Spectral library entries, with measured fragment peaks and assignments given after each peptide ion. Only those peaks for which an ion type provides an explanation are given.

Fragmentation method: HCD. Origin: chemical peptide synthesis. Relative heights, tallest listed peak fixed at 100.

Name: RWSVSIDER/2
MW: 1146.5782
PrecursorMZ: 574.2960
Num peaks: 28
112.087 8 imm R-NH3
157.108 10 y1-H2O
158.092 6 y1-NH3
159.092 4 imm W
175.119 43 y1
245.077 3 internal DE
286.150 5 y2-H2O
287.134 7 y2-NH3
304.161 100 y2
326.160 4 b2-NH3
402.162 5 y3-NH3
501.295 4 a4
529.286 4 b4
565.293 6 precursor-H2O^2
565.783 24 precursor-NH3^2
598.308 3 b5-H2O
599.293 5 b5-NH3
616.320 10 b5
619.307 3 y5
701.412 9 a6
729.405 6 b6
805.406 11 y7
826.418 3 b7-H2O
827.404 21 b7-NH3
844.430 63 b7
945.478 4 a8
973.475 8 b8
991.482 15 y8
Confidence: 99%

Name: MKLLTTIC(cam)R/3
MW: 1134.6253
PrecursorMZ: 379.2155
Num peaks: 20
175.120 12 y1
199.180 6 internal LL-CO
224.620 8 y3^2
227.175 4 internal LL
260.143 6 b2
275.145 5 y4^2
318.123 12 y2-NH3
335.149 100 y2
355.270 5 internal KLL
373.227 7 b3
448.233 77 y3
486.312 6 b4
493.796 5 y8-H2O^2
502.799 8 y8^2
549.280 58 y4
569.347 5 b5-H2O
650.328 13 y5
670.396 5 b6-H2O
688.404 5 b6
763.415 8 y6
Confidence: 99%

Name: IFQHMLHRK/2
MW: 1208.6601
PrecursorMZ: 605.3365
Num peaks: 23
101.070 22 imm Q
110.071 30 imm H
120.080 26 imm F
129.102 75 y1-H2O
130.086 23 y1-NH3
147.112 32 y1
233.164 49 a2
261.158 16 b2
389.217 20 b3
411.230 50 y6^2
440.273 23 y3
466.749 53 y7-NH3^2
475.258 26 y7^2
532.280 27 b8^2
540.278 17 y8-NH3^2
548.799 82 y8^2
553.355 48 y4
596.332 22 precursor-H2O^2
657.314 24 b5
684.400 68 y5
821.452 100 y6
949.517 57 y7
1096.576 15 y8
Confidence: 99%

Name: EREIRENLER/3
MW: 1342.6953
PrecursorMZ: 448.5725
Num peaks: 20
158.093 1 y1-NH3
175.120 14 y1
269.125 2 b2-NH3
286.153 2 b2
304.163 2 y2
342.690 3 b5^2
387.203 2 a3
400.218 1 y3-NH3
405.560 64 y9^3
408.717 3 y6^2
415.194 18 b3
442.572 100 precursor-H2O^3
464.240 2 b7^2
465.263 52 y7^2
521.275 1 y8-NH3^2
529.791 4 y8^2
531.285 2 y4
576.293 1 b9-H2O^2
585.303 19 b9^2
660.330 1 y5
Confidence: 99%

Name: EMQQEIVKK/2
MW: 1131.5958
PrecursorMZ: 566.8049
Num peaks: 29
129.102 100 y1-H2O
130.086 30 y1-NH3
147.113 51 y1
228.171 30 internal VK
233.095 70 a2
240.098 30 internal QE-H2O
243.080 36 b2-H2O
243.133 9 internal EI
257.125 16 internal QQ
257.197 19 y2-H2O
258.108 27 internal QE
260.106 17 internal MQ
275.208 81 y2
371.139 48 b3-H2O
371.193 22 internal QEI
374.276 45 y3
386.167 14 internal QQE
388.166 11 internal MQQ
427.758 23 y7-H2O^2
428.252 32 y7-NH3^2
487.361 26 y4
499.196 14 b4-H2O
557.800 12 precursor-H2O^2
616.403 29 y5
628.239 20 b5-H2O
727.436 23 y6-NH3
744.461 29 y6
855.496 26 y7-NH3
872.521 18 y7
Confidence: 99%

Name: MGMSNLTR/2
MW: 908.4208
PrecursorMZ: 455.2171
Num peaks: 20
104.053 11 imm M
161.074 6 a2
175.119 6 y1
189.069 29 b2
219.080 2 internal MS
276.166 11 y2
320.109 7 b3
361.186 10 y6^2
380.692 2 y7-H2O^2
389.250 8 y3
407.142 2 b4
446.212 5 precursor-H2O^2
446.704 6 precursor-NH3^2
503.293 17 y4
572.315 2 y5-H2O
590.325 56 y5
721.365 31 y6
760.374 3 y7-H2O
761.364 3 y7-NH3
778.386 100 y7
Confidence: 99%